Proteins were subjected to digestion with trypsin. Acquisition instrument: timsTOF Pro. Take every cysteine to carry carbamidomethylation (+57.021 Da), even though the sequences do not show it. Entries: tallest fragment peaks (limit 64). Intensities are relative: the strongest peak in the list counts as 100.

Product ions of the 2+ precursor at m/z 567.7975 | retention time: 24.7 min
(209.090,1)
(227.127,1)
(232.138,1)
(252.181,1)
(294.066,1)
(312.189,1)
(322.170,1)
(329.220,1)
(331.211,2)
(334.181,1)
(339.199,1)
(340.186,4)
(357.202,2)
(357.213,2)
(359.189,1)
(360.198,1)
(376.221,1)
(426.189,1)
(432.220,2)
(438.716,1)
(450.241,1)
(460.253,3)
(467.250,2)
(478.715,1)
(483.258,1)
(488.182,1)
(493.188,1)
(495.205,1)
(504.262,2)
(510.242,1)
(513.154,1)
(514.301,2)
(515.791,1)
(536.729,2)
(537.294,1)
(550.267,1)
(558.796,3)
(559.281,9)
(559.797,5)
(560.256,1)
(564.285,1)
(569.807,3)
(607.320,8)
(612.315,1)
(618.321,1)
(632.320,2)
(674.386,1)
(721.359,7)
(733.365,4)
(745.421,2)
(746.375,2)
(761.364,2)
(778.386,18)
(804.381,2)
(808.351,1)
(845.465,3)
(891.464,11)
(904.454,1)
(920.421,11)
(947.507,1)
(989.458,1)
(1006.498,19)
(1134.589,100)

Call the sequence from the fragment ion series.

With m/z 567.7975 and charge 2+, the precursor has a neutral mass of 1133.580 Da.

Starting from water plus a proton (19.018), the y series reads from the C-terminus:
y2 232.138: +213.120 = a gap consistent with G + R, or N + V
y3 331.211: +99.073 = V
y4 460.253: +129.042 = E
y5 607.320: +147.067 = F
y6 721.359: +114.039 = N
y7 778.386: +57.027 = G
y8 891.464: +113.078 = L/I
y9 1006.498: +115.034 = D
Difference between MH+ and the last y ion: 128.09 = K

b series from the N-terminal end, starting value H+ (1.007):
b 357.213: +356.206 = residues not identified by this step
b 804.381: +447.168 = residues not identified by this step
Going from the last b ion to the whole peptide (MH+ minus water): 312.20 = a mass that would fit R + R

What the steps support is KDLGNFEV<213.120>; they leave the rest open. I and L are not distinguished.

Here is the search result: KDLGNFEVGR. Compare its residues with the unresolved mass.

The gap of 213.120 is GR, calculated 213.123.
Whole peptide: calculated 1133.583 Da, measured 1133.580.

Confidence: near certain, 99%
Fragment annotation: {"precursor": 1134.59, "y9": 1006.50, "y7": 778.39, "y8": 891.46, "precursor-17^2": 559.28, "y5": 607.32, "y6": 721.36, "b3-17": 340.19, "y4": 460.25, "precursor-18^2": 558.80, "b3": 357.21, "b7": 804.38, "y7-17": 761.36, "y3": 331.21, "b3-18": 339.20, "y9-17": 989.46, "a3": 329.22, "y2": 232.14}